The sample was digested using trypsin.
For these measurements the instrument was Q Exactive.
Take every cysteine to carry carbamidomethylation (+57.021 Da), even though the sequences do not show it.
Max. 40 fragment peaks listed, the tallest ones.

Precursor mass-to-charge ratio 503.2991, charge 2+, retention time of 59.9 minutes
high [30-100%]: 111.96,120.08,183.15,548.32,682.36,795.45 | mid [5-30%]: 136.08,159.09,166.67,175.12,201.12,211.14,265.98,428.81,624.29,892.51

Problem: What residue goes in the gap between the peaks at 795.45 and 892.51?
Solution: It works out to 97.06, which fits proline (P) (residue mass 97.05).

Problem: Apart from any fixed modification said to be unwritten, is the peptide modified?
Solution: No, none.

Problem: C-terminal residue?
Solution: It is arginine (R).

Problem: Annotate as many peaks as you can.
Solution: 175.12 y1+, 682.36 y5+, 795.45 y6+, 892.51 y7+, 211.14 b2+, 183.15 a2+, 120.08 immonium F

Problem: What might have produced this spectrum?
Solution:
1) IPLNVFFR (near certain)

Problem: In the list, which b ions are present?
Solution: b2.

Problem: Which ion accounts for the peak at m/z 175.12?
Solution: Peak m/z 175.12 -> y1+: the last residue (R), charge 1+.

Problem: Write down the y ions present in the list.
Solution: y1, y5, y6 and y7.

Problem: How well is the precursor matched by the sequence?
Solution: Referenced to the computed m/z of 503.2976, the error is +2.9 ppm.